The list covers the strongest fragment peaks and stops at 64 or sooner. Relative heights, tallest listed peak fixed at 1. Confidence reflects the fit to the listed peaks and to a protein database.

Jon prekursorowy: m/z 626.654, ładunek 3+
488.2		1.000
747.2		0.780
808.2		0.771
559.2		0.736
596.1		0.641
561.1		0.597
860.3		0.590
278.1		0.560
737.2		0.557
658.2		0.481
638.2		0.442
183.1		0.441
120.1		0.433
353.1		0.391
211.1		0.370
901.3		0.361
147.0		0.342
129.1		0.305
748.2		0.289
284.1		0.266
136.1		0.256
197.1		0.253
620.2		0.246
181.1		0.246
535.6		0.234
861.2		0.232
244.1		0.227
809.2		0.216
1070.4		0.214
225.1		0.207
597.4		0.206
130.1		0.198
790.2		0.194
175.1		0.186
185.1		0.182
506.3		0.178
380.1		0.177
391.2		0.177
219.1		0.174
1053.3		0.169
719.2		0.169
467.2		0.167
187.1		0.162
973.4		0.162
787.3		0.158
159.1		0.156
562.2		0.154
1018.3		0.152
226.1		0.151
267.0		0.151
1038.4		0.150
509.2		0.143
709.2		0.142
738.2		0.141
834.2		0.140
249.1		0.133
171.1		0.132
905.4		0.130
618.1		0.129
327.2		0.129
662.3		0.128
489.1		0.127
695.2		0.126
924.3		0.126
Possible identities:
1. EHIEEVAPLIGEPWMK, probability 99%
PTMs: none
Elemental formula: C86H132N20O25S
Bond coverage: 12 of 15
Protein match: Hpr1 (Hpr1, Q9VNI8)
Position in protein: 607-622
Measured neutral mass: 1876.940 Da
Residues whose order the peaks leave open: E1-H2, G11-E12, P13-W14
Identified fragments: y1-18 = 129.1; y1 = 147.0; imm. W = 159.1; b2-18 = 249.1; b2 = 267.0; y2 = 278.1; b3 = 380.1; b4 = 509.2; y9^2+ = 535.6; y4 = 561.1; y4 iso1 = 562.2; b5-18 = 620.2; b5 = 638.2; a6 = 709.2; b6-18 = 719.2; b6 = 737.2; b6 iso1 = 738.2; y6 = 747.2; y6 iso1 = 748.2; b7-18 = 790.2; b7 = 808.2; b7 iso1 = 809.2; y7 = 860.3; y7 iso1 = 861.2; b8 = 905.4; y8 = 973.4; b9 = 1018.3; y9 = 1070.4

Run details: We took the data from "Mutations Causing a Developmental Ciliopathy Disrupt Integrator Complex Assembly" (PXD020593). Species listed for the study: Drosophila melanogaster and Homo sapiens. Conditions of this sample: strain: S2. The digest was prepared with trypsin. Note that the instrument was Orbitrap Fusion. Expect fragment mass errors of up to 0.5 m/z.